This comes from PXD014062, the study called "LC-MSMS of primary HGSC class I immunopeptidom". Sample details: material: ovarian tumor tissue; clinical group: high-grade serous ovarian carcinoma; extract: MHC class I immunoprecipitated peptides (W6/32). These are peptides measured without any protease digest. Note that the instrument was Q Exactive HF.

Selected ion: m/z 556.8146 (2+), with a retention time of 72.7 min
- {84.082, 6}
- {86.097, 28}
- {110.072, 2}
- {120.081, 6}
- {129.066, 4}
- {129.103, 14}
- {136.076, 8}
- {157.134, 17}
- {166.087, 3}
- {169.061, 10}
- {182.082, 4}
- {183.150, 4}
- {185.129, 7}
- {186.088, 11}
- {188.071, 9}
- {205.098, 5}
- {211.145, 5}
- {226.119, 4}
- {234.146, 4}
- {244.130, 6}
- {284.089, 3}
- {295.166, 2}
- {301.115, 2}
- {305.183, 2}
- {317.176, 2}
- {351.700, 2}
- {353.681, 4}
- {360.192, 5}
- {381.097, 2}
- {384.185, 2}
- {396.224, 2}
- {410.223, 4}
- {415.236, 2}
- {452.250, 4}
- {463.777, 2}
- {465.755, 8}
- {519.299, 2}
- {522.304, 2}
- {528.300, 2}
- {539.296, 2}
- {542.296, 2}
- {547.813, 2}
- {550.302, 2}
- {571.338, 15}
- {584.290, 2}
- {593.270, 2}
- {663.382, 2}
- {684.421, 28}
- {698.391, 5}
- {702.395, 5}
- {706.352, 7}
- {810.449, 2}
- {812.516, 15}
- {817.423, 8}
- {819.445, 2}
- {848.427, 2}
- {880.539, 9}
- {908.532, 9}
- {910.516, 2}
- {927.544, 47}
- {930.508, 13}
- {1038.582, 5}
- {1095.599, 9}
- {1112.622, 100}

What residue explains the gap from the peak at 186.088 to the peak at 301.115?
The two peaks differ by 115.027; this matches aspartate (D), residue mass 115.027.

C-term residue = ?
The residue is tryptophan (W).

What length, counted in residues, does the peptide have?
Peptide length = 9 residues.

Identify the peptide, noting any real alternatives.
GQDKIRPLW [0.99]

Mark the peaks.
m/z 84.082: K-NH3 immonium
m/z 86.097: L/I immonium
m/z 169.061: b2-NH3
m/z 186.088: b2
m/z 205.098: y1
m/z 284.089: b3-NH3
m/z 301.115: b3
m/z 415.236: y3
m/z 519.299: y8-H2O(2+)
m/z 528.300: y8(2+)
m/z 542.296: b5
m/z 547.813: p-H2O(2+)
m/z 571.338: y4
m/z 684.421: y5
m/z 698.391: b6
m/z 812.516: y6
m/z 880.539: a8
m/z 908.532: b8
m/z 910.516: y7-NH3
m/z 927.544: y7
m/z 1038.582: y8-NH3
m/z 1112.622: p

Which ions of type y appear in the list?
y1, y3, y4, y5, y6, y7 and y8.

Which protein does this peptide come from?
ADP-ribosylation factor 1 (ARF1, P84077), residues 70 to 78 (not unique: other genes encoding it, 3).

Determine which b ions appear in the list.
b2, b3, b5, b6 and b8.